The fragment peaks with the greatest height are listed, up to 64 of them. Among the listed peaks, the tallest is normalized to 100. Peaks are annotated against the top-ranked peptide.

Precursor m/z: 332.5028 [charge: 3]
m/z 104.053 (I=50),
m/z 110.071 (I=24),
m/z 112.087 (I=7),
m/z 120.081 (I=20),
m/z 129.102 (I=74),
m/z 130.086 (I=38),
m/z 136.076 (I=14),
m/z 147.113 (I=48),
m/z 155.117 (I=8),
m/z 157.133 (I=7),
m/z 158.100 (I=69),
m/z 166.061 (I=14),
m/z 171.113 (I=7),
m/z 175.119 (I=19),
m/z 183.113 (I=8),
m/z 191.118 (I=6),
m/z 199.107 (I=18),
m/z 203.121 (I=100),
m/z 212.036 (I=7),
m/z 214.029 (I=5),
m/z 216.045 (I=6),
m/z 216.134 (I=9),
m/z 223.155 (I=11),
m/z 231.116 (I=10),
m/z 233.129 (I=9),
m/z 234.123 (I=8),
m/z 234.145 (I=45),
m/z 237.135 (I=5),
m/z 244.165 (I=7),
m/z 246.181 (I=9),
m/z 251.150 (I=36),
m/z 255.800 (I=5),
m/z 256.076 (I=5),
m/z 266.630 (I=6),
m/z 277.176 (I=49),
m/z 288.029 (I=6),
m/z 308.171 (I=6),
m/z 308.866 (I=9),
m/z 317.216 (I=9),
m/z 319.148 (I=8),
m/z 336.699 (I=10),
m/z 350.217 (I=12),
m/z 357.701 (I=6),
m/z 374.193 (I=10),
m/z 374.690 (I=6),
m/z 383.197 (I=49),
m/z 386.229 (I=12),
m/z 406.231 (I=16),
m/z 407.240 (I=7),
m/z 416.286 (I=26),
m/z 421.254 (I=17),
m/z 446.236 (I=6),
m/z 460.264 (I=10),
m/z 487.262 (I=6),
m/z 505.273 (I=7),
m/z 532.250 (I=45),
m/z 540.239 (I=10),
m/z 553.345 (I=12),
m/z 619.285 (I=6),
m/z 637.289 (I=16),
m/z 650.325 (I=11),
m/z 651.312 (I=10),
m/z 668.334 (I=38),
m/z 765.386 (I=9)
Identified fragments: 147.11 (y1) | 234.15 (y2) | 505.27 (y4) | 668.33 (y5) | 765.39 (y6) | 383.20 (y6++) | 255.80 (y6+++) | 231.12 (b2) | 129.10 (y1-H2O) | 130.09 (y1-NH3) | 216.13 (y2-H2O) | 487.26 (y4-H2O) | 650.33 (y5-H2O) | 651.31 (y5-NH3) | 374.19 (y6-H2O++) | 203.12 (a2) | 532.25 (int(PYRD)) | 619.29 (int(PYRDS)) | 104.05 (imm. M) | 112.09 (imm. R-NH3) | 136.08 (imm. Y)
Matches:
1. MVPYRDSK (99%)
Modified residues: none
Formula: C43H70N12O13S
Mass error: -4.0 ppm
Bonds covered: 5 of 7
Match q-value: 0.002
Source protein: Kinesin-like protein KIF23 (Kif23, E9Q5G3)
Position in protein: 385-392
Neutral mass: 994.487 Da
Order taken from the database: M1-V2, R5-D6

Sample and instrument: Origin (species): Mus musculus. Cleavage enzyme: trypsin. Acquired on Q Exactive.